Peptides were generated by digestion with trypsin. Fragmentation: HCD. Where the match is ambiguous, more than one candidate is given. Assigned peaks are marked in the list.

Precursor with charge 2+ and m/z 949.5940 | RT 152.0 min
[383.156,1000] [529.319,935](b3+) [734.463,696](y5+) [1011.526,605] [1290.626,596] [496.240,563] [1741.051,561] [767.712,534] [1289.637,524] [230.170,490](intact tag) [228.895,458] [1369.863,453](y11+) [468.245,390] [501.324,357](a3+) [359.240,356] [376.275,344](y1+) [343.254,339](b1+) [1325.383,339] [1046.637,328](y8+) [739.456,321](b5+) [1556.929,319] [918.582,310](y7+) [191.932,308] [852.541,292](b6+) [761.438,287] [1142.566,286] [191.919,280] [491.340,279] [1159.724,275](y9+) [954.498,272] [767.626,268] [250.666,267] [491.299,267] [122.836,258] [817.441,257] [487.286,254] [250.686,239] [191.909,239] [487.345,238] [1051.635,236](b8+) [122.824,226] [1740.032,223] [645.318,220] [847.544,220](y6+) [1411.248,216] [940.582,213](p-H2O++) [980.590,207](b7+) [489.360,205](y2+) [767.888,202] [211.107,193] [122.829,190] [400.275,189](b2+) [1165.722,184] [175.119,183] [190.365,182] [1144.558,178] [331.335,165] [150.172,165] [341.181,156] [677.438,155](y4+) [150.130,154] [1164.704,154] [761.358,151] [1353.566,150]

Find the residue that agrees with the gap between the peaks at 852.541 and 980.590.
The spacing of 128.049 matches glutamine (Q), whose residue mass is 128.059.

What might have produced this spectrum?
[+229.1629]-LGEPILQAIGSTLK[+229.1629]
Match probability: 99%

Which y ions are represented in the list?
y1, y2, y4, y5, y6, y7, y8, y9 and y11.

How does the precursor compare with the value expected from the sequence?
Using the theoretical m/z of 949.5900, one obtains an error of +4.2 ppm.

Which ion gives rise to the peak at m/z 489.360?
m/z 489.360 corresponds to y2+, i.e. the last 2 residues (LK), charge 1+.

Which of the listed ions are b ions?
b1, b2, b3, b5, b6, b7 and b8.